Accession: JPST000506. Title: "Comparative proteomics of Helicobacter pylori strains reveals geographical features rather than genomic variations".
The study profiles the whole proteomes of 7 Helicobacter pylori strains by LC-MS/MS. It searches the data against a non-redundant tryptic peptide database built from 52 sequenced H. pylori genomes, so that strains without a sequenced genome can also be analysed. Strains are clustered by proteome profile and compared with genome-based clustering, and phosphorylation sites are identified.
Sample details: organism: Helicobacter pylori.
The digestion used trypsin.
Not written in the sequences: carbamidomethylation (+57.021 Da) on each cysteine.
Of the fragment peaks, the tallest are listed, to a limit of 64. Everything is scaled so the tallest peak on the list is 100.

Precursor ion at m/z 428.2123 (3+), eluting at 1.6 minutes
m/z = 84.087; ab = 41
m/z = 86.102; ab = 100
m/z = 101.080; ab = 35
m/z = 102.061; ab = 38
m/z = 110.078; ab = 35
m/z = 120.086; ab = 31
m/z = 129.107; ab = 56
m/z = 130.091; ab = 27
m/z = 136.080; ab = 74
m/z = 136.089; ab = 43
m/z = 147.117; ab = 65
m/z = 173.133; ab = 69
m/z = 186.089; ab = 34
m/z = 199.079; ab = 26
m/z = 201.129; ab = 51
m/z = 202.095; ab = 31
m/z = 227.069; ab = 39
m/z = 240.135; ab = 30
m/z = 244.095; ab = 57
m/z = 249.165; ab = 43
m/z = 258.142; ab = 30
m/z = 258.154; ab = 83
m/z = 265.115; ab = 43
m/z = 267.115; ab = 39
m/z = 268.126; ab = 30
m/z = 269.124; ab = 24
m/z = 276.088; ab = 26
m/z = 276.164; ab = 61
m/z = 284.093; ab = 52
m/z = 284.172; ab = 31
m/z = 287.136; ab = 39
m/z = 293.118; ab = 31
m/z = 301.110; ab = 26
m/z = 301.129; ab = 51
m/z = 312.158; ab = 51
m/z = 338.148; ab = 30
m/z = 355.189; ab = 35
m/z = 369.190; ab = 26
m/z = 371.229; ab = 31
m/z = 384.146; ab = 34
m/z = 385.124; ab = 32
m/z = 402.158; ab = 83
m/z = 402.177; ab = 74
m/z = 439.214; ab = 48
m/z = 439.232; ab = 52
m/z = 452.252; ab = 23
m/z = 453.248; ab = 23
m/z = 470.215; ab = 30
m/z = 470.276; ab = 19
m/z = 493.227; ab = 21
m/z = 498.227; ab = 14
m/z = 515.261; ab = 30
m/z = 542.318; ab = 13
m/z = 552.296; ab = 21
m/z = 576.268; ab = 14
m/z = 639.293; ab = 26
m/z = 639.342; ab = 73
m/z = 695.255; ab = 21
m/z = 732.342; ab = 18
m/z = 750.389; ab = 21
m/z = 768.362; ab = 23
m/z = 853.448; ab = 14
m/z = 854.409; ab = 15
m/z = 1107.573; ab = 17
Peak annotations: 147.12 is y1 +K; 276.16 is y2 +E; 439.21 is y3 +Y; 552.30 is y4 +L; 639.34 is y5 +S; 768.36 is y6 +E; 287.14 is b3 +TGQ; 402.16 is b4 +D; 515.26 is b5 +I; 130.09 is y1-NH3; 258.14 is y2-H2O; 750.39 is y6-H2O; 269.12 is b3-H2O; 384.15 is b4-H2O; 385.12 is b4-NH3; 498.23 is b5-NH3; 301.11 is int. GQD; 493.23 is int. ESLY
Hits:
1) TGQDIESLYEK	0.99
Modified residues: none
Chemical formula: C55H87N13O22
Precursor error: +4.8 ppm
Share of listed intensity explained: 28%
Cleavages seen: 8 of 10
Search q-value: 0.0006
Observed mass: 1281.615 Da